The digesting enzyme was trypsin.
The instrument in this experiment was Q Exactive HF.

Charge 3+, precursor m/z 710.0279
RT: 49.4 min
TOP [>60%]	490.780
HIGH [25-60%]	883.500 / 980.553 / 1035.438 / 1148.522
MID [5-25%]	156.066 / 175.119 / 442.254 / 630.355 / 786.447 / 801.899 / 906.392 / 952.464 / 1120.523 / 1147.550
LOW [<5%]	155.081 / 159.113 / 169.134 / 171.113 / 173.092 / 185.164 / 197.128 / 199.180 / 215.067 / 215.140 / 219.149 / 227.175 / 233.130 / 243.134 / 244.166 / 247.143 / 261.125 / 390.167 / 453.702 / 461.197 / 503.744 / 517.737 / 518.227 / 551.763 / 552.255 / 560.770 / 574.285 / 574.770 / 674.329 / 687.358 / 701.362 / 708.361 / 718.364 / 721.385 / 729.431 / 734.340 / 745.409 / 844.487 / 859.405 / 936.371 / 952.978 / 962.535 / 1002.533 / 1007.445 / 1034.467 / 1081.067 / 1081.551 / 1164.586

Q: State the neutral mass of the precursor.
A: The neutral mass is 2127.062 Da, from (m/z − 1.00728) × 3.

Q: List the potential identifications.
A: VFSREDGDELPPGVNELVR (99%)

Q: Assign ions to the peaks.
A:
PG internal 155.081
y_1 175.119
EL-CO internal 215.140
a_2 219.149
EL internal 243.134
b_2 247.143
y_8++ 442.254
b_8++ 453.702
y_9++ 490.780
b_9++ 518.227
b_10++ 574.770
y_5 630.355
y_6 729.431
b_6 734.340
y_7 786.447
y_8 883.500
b_8 906.392
y_9-H2O 962.535
y_9 980.553
a_9 1007.445
b_9 1035.438
a_10 1120.523
b_10 1148.522

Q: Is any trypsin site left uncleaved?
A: Missed sites: 1, after R4.

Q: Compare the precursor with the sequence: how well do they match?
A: The theoretical value, m/z 710.0272, yields a relative error of +1.0 ppm.

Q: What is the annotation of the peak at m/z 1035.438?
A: m/z 1035.438: b_9, the first 9 residues (VFSREDGDE), charge 1+.

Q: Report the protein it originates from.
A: DNA-directed RNA polymerase subunit beta (rpoB, Q0RRT0), residues 818 to 836.